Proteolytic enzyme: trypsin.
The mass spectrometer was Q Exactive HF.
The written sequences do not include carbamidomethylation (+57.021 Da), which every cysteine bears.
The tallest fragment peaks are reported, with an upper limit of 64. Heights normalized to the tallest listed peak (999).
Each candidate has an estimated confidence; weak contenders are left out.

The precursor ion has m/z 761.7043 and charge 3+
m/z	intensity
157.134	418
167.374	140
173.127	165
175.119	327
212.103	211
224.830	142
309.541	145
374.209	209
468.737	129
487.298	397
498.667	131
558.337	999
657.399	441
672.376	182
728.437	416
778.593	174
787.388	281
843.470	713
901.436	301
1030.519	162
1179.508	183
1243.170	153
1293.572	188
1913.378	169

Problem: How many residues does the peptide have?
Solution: Residues: 20.

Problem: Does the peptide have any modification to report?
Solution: No, nothing to report.

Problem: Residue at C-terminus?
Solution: Arginine, written R.

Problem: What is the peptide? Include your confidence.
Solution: TLRDSVDNYDNFDAVALAQR - 99%

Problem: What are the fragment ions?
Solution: 175.119 (y1) | 374.209 (y3) | 487.298 (y4) | 558.337 (y5) | 657.399 (y6) | 672.376 (b6) | 728.437 (y7) | 787.388 (b7) | 843.470 (y8) | 901.436 (b8) | 1179.508 (b10) | 1293.572 (b11)

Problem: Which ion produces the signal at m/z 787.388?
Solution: It is b7 at m/z 787.388: the first 7 residues (TLRDSVD), charge 1+.

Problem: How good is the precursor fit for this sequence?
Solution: The error is -0.7 ppm, given a calculated m/z of 761.7049.

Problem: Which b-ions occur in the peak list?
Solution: b6, b7, b8, b10 and b11.

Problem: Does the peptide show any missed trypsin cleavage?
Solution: Uncut after R3; total 1.